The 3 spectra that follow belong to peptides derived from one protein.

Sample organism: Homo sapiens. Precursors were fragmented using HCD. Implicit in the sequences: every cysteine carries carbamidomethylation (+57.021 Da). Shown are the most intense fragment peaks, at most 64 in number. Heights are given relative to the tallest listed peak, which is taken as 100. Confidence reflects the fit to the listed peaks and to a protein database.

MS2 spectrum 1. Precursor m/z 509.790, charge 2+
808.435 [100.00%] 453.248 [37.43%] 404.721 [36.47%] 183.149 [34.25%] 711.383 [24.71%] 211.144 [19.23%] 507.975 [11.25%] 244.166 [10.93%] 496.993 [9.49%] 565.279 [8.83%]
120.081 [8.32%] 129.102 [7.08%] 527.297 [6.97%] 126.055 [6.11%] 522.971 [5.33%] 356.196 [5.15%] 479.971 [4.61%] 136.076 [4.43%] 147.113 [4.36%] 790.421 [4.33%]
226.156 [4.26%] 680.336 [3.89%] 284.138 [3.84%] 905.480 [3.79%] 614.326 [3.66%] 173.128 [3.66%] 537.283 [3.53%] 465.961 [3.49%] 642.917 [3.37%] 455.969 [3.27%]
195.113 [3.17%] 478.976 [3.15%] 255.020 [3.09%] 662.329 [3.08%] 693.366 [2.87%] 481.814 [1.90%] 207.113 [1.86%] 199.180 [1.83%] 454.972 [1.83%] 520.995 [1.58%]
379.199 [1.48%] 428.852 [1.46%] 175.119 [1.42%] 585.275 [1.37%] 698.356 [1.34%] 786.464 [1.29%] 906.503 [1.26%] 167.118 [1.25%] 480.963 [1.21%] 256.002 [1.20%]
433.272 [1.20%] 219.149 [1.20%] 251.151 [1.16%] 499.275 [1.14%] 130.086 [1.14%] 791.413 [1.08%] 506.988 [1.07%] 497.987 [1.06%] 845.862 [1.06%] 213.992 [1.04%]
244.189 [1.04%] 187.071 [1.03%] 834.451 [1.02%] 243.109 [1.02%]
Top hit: LPPPSPWPK (near certain, 99%)
Marked peaks:
mz,ion
129.102,y_1-H2O
130.086,y_1-NH3
147.113,y_1
167.118,internal PP-CO
183.149,a_2
195.113,internal PP
211.144,b_2
226.156,y_2-H2O
244.166,y_2
284.138,internal PW
356.196,y_6(2+)
379.199,internal PPPS
404.721,y_7(2+)
453.248,y_8(2+)
527.297,y_4
565.279,internal PPSPW
614.326,y_5
662.329,internal PPPSPW
693.366,y_6-H2O
711.383,y_6
790.421,y_7-H2O
791.413,y_7-NH3
808.435,y_7
905.480,y_8

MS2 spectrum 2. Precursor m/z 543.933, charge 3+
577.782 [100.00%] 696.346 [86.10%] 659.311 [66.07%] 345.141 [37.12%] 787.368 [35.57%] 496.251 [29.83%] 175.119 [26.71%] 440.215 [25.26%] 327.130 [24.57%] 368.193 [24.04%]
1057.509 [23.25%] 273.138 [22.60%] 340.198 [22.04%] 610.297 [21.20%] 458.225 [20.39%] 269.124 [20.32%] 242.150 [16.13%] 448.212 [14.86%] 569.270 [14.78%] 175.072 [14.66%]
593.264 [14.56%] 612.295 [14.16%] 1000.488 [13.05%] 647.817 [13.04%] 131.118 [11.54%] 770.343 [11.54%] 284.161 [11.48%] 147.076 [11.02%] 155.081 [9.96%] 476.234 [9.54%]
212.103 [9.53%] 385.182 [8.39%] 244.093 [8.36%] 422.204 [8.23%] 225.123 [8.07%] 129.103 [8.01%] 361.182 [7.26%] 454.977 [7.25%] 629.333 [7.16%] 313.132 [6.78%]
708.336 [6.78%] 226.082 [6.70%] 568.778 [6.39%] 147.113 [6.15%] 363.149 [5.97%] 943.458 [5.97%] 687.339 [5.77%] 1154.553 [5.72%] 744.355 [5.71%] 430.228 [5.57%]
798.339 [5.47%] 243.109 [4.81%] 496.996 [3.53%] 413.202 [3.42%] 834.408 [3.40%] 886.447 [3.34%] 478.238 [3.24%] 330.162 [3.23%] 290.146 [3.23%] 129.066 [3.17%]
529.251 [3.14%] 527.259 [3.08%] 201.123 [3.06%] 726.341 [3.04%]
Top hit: SSSTLPGGGVQNPSADR (near certain, 99%)
Marked peaks:
mz,ion
147.076,a_2
155.081,internal PG
175.072,b_2
175.119,y_1
212.103,internal NP
243.109,internal QN
244.093,b_3-H2O
269.124,internal PGGG
273.138,y_5(2+)
290.146,y_2
330.162,y_6(2+)
345.141,b_4-H2O
361.182,y_3
363.149,b_4
368.193,internal PGGGV
385.182,y_7-H2O(2+)
448.212,y_4
458.225,b_5-H2O
476.234,b_5
496.251,internal PGGGVQ
527.259,y_5-H2O
529.251,y_11(2+)
568.778,y_12-H2O(2+)
569.270,y_12-NH3(2+)
577.782,y_12(2+)
612.295,b_7-H2O
659.311,y_6
687.339,b_8
726.341,b_9-H2O
744.355,b_9
770.343,y_7-NH3
787.368,y_7
886.447,y_8
943.458,y_9
1000.488,y_10
1057.509,y_11
1154.553,y_12

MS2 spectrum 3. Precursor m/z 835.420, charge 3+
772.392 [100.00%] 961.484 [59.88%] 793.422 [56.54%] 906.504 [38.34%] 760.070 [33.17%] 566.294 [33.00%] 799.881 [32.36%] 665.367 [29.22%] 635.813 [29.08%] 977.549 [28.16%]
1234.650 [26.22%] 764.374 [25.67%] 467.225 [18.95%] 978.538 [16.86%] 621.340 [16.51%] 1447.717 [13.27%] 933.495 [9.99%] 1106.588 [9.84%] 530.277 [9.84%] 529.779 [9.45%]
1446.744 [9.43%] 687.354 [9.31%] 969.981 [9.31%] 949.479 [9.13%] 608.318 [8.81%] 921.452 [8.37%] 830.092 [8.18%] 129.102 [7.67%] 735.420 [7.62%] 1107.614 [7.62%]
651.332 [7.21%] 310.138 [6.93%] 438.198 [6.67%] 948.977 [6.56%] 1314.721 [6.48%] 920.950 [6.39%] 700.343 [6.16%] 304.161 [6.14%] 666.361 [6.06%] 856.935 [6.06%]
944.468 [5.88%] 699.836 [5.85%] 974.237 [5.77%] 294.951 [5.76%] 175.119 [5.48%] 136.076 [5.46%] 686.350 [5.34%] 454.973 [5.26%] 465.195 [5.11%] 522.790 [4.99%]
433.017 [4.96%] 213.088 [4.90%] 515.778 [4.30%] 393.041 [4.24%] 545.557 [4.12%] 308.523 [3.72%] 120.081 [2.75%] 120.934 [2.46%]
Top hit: MYRRPGQ(deam)APPDQEALQVVYER (very likely, 95%)
Marked peaks:
mz,ion
136.076,imm(Y)
175.119,y_1
213.088,internal PD
304.161,y_2
310.138,internal PPD
438.198,internal PPDQ
467.225,y_3
566.294,y_4
635.813,b_11(2+)
665.367,y_5
686.350,b_5-H2O
699.836,b_12(2+)
700.343,b_12(2+) isotope
772.392,y_13(2+)
793.422,y_6
799.881,b_14(2+)
906.504,y_7
949.479,y_17(2+)
961.484,b_8
969.981,b_17(2+)
977.549,y_8
1106.588,y_9
1234.650,y_10
1446.744,y_12

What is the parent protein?
ADP-ribosylation factor-binding protein GGA2 (GGA2, Q9UJY4).

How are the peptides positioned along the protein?
LPPPSPWPK (173-181), MYRRPGQAPPDQEALQVVYER (251-271), SSSTLPGGGVQNPSADR (400-416).

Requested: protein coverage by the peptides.
Covered: 47 of 613 residues = 8%.